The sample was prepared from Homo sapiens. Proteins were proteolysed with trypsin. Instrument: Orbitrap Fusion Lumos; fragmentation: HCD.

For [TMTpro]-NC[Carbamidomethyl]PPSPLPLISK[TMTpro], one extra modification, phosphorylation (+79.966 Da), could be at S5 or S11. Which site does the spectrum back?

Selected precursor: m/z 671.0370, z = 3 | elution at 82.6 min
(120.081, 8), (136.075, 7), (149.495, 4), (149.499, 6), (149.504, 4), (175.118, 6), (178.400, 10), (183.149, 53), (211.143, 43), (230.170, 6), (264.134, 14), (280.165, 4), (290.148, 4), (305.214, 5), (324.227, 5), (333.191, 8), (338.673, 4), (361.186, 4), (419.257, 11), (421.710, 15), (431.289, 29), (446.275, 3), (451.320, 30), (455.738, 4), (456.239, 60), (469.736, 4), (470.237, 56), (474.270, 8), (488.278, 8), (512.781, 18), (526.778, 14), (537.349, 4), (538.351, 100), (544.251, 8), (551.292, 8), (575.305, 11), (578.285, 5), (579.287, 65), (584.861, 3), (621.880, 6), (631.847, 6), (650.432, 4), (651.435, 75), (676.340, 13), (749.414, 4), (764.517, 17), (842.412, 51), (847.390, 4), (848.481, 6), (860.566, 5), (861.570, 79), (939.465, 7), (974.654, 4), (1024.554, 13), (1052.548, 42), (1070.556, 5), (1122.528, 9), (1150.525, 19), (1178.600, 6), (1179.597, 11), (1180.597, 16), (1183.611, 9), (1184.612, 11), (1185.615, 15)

Position of the modification: S5. Written out: [TMTpro]-NC[Carbamidomethyl]PPS[Phospho]PLPLISK[TMTpro]. S5 accounts for y2 at 538.351, y3 at 651.435 and y5 at 861.570, which S11 cannot do.

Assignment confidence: firm, 99%
Interpreted peaks:
* 451.320 = y1
* 538.351 = y2
* 651.435 = y3
* 764.517 = y4
* 861.570 = y5
* 431.289 = y5^2
* 974.654 = y6
* 419.257 = b1
* 579.287 = b2
* 676.340 = b3
* 1150.525 = b7
* 842.412 = b5-H3PO4
* 939.465 = b6-H3PO4
* 1052.548 = b7-H3PO4
* 551.292 = a2
* 1122.528 = a7
* 183.149 = internal PL-CO
* 211.143 = internal PL
* 324.227 = internal LPL
* 305.214 = intact tag